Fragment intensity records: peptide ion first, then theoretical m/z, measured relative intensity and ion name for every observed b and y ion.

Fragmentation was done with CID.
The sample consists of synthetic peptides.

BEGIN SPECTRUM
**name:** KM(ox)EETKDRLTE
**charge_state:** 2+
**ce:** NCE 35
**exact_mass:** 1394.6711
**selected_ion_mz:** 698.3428
m/e	norm. int.	Annotation
249.108	2	y2
276.138	4	b2
317.164	1	y5++
318.139	1	b5++
362.192	1	y3
381.211	1	y6++
382.186	1	b6++
405.180	2	b3
496.256	3	y8++
518.293	4	y4
534.223	4	b4
560.778	24	y9++
574.292	4	b9++
624.816	100	b10++
633.320	9	y5
634.295	20	y10++
635.271	13	b5
761.415	4	y6
763.365	2	b6
862.463	2	y7
878.392	2	b7
991.505	3	y8
1034.494	1	b8
1120.548	18	y9
1147.578	1	b9
1248.625	5	b10
1267.583	2	y10
END SPECTRUM

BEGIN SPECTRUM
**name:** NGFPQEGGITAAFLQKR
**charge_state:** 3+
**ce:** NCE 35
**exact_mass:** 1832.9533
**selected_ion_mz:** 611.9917
m/e	norm. int.	Annotation
172.072	1	b2
175.119	1	y1
216.140	1	y3++
272.682	1	y4++
303.214	1	y2
319.140	16	b3
346.216	1	y5++
381.735	1	y6++
416.193	1	b4
417.253	1	y7++
431.272	1	y3
467.777	1	y8++
524.319	1	y9++
544.357	1	y4
552.830	1	y10++
581.341	1	y11++
645.862	1	y12++
673.294	1	b6
691.425	1	y5
709.891	1	y13++
730.315	1	b7
758.418	100	y14++
762.462	1	y6
787.337	1	b8
831.952	3	y15++
833.499	1	y7
860.462	1	y16++
900.421	1	b9
934.547	1	y8
1001.469	1	b10
1072.506	1	b11
1161.674	1	y11
1290.611	1	b13
1290.716	1	y12
1418.775	1	y13
END SPECTRUM

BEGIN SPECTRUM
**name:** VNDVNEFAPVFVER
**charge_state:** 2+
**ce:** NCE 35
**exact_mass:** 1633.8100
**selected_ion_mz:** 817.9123
m/e	norm. int.	Annotation
304.162	5	y2
329.146	11	b3
403.230	8	y3
409.232	1	y7++
428.214	7	b4
482.766	1	y8++
542.257	4	b5
547.287	1	y9++
550.298	18	y4
604.309	1	y10++
649.367	2	y5
671.299	13	b6
711.357	1	y12++
746.420	100	y6
768.378	2	y13++
817.457	1	y7
818.368	1	b7
889.405	21	b8
964.525	57	y8
986.458	1	b9
1085.526	7	b10
1093.568	18	y9
1207.611	42	y10
1232.595	5	b11
1306.679	4	y11
1331.663	6	b12
1421.706	4	y12
1460.706	2	b13
1535.749	1	y13
END SPECTRUM

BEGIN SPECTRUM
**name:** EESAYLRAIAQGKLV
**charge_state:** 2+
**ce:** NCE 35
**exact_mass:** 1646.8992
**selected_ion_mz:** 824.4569
m/e	norm. int.	Annotation
231.170	1	y2
259.092	1	b2
346.124	1	b3
359.265	1	y3
400.255	1	y8++
416.287	5	y4
417.162	1	b4
425.209	1	b7++
478.306	1	y9++
517.269	4	b9++
544.345	7	y5
580.225	2	b5
615.382	9	y6
616.380	3	y11++
645.328	5	b12++
651.898	1	y12++
693.309	2	b6
695.414	9	y13++
709.375	8	b13++
728.466	2	y7
759.936	7	y14++
765.917	100	b14++
799.504	1	y8
849.410	5	b7
920.447	5	b8
955.605	5	y9
1033.531	36	b9
1068.689	4	y10
1104.568	21	b10
1231.752	3	y11
1232.627	25	b11
1289.648	10	b12
1302.789	1	y12
1389.821	1	y13
1417.743	4	b13
1518.864	1	y14
END SPECTRUM

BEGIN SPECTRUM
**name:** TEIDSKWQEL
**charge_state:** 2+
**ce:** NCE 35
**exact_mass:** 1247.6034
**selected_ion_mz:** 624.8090
m/e	norm. int.	Annotation
231.098	53	b2
261.145	9	y2
344.182	15	b3
352.192	1	y5++
389.203	5	y3
453.222	1	y7++
459.209	11	b4
494.740	13	b8++
509.764	25	y8++
546.241	14	b5
559.262	100	b9++
574.285	2	y9++
575.282	16	y4
674.336	18	b6
703.377	9	y5
790.409	20	y6
860.415	9	b7
905.436	52	y7
988.473	50	b8
1018.520	75	y8
1117.516	10	b9
1147.563	1	y9
END SPECTRUM

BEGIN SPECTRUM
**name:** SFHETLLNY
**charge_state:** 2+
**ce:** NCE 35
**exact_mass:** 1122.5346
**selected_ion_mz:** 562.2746
m/e	norm. int.	Annotation
182.081	21	y1
235.108	1	b2
251.108	2	b4++
296.124	56	y2
358.174	1	b6++
372.167	4	b3
409.208	17	y3
414.716	7	b7++
445.224	1	y7++
471.738	31	b8++
501.209	3	b4
518.759	1	y8++
522.292	7	y4
602.257	7	b5
623.340	1	y5
715.341	32	b6
752.383	3	y6
828.425	100	b7
889.441	1	y7
942.468	66	b8
1036.510	1	y8
END SPECTRUM

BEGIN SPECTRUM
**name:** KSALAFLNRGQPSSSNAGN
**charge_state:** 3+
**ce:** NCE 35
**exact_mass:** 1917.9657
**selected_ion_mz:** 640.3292
m/e	norm. int.	Annotation
190.082	2	y2
216.134	1	b2
236.150	1	b5++
261.119	2	y3
287.171	1	b3
309.684	1	b6++
366.226	1	b7++
375.162	1	y4
400.255	1	b4
423.248	1	b8++
462.194	2	y5
471.293	1	b5
501.298	3	b9++
529.809	2	b10++
537.750	1	y11++
549.226	2	y6
593.838	56	b11++
594.771	51	y12++
618.361	1	b6
636.258	1	y7
651.313	1	y13++
685.881	6	b13++
724.847	1	y14++
729.397	7	b14++
731.445	1	b7
733.311	27	y8
760.366	1	y15++
772.913	5	b15++
816.908	1	y16++
829.934	17	b16++
845.488	1	b8
852.427	1	y17++
861.370	1	y9
865.453	100	b17++
893.963	61	b18++
895.943	3	y18++
918.391	1	y10
1001.589	1	b9
1058.611	1	b10
1074.492	1	y11
1186.669	1	b11
1188.535	1	y12
END SPECTRUM

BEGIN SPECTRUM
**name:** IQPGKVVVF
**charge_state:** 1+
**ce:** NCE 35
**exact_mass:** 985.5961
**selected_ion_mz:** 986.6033
m/e	norm. int.	Annotation
339.203	1	b3
364.223	6	y3
396.224	1	b4
463.292	1	y4
524.319	2	b5
591.386	3	y5
623.388	21	b6
648.408	1	y6
722.456	29	b7
745.461	100	y7
821.524	56	b8
873.519	1	y8
END SPECTRUM